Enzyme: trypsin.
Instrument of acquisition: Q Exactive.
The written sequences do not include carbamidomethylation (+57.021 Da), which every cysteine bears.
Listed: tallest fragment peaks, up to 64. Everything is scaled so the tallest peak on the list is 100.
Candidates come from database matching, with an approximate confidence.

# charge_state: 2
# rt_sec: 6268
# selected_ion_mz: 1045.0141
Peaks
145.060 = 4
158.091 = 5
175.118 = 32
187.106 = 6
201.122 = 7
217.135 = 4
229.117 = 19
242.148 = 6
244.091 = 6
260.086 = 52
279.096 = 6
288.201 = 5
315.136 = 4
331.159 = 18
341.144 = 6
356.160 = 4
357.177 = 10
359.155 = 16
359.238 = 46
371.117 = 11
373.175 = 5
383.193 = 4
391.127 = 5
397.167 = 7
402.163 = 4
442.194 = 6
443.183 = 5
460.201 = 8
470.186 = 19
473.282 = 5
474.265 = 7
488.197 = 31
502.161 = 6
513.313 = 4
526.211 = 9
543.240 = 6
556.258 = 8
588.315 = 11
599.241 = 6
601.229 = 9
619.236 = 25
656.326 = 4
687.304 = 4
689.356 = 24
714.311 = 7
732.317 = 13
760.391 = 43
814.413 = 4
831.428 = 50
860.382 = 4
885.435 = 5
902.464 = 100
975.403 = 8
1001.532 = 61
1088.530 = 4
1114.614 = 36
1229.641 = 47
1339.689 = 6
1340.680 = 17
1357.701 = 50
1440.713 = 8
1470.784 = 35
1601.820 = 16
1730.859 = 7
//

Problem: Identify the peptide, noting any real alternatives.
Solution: SGDVEMLQDLVAAATNDALR
Certainty: 0.99

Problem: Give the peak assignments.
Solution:
145.060  b2
158.091  y1-17
175.118  y1
201.122  int VE-28
229.117  int VE
242.148  int LQ
244.091  int QD
260.086  b3
288.201  y2
331.159  a4
341.144  b4-18
357.177  int LQD
359.155  b4
359.238  y3
402.163  int ATND
460.201  a5
470.186  b5-18
474.265  y4
488.197  b5
601.229  b6-18
619.236  b6
689.356  y6
714.311  b7-18
732.317  b7
760.391  y7
831.428  y8
860.382  b8
885.435  y9-17
902.464  y9
975.403  b9
1001.532  y10
1114.614  y11
1229.641  y12
1339.689  y13-18
1340.680  y13-17
1357.701  y13
1470.784  y14
1601.820  y15
1730.859  y16

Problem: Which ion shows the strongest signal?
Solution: m/z 902.464 = y9; the last 9 residues (AAATNDALR), charge 1+.

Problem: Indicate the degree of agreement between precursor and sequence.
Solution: Expected m/z 1045.0151; deviation -1.0 ppm.

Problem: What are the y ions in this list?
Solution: y1, y2, y3, y4, y6, y7, y8, y9, y10, y11, y12, y13, y14, y15 and y16.

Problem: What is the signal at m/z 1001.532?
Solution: The ion observed at m/z 1001.532 is y10. It represents the last 10 residues (VAAATNDALR), charge 1+.